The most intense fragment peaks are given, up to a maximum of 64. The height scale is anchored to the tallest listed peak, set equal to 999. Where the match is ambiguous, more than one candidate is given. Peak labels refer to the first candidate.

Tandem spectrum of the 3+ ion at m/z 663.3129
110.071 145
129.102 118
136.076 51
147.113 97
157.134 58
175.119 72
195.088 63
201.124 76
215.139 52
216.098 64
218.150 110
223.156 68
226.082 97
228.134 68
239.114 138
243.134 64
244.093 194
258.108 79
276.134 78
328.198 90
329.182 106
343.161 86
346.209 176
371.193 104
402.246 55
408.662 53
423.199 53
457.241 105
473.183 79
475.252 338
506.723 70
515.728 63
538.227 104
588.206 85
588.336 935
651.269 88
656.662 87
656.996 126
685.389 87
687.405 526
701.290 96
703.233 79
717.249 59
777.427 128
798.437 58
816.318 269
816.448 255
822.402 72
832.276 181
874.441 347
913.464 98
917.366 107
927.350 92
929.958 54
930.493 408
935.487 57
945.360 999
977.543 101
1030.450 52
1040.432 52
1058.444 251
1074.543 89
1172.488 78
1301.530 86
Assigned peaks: 147.113 y1; 218.150 y2; 346.209 y3; 475.252 y4; 588.336 y5; 687.405 y6; 816.448 y7; 930.493 y8; 423.199 b4; 538.227 b5; 701.290 b6; 816.318 b7; 408.662 b7++; 945.360 b8; 473.183 b8++; 1058.444 b9; 1172.488 b10; 1301.530 b11; 651.269 b11++; 129.102 y1-H2O; 328.198 y3-H2O; 329.182 y3-NH3; 457.241 y4-H2O; 798.437 y7-H2O; 913.464 y8-NH3; 927.350 b8-H2O; 1040.432 b9-H2O; 201.124 a2; 917.366 a8; 1030.450 a9; 195.088 internal-GH; 215.139 internal-EI-CO; 216.098 internal-NE-CO; 226.082 internal-NE-H2O; 228.134 internal-IN; 243.134 internal-EI; 244.093 internal-NE; 258.108 internal-EQ; 343.161 internal-NEV; 371.193 internal-LEQ; 110.071 immonium H; 136.076 immonium Y
Best hit: IDGHDYDEINEVLEQAK (prob. 99%)
Modified residues: none
Elemental formula: C85H130N22O33
Precursor mass error: -0.1 ppm
Order taken from the database: I1-H4

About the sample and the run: Species in the dataset: Sulfurospirillum multivorans and Sulfurospirillum cavolei NBRC 109482. Proteomics of Sulfurospirillum multivorans and Sulfurospirillum cavolei to study fermentative hydrogen production. Cells were grown on pyruvate alone (fermentation) or pyruvate with fumarate as electron acceptor (respiration), and their proteomes were compared to identify the hydrogenase and enzymes involved in fermentation. Conditions of this sample: material: cells; extract: crude extract, short SDS gel cleanup. The protease here was trypsin. How were the spectra acquired? On Orbitrap Fusion, using HCD.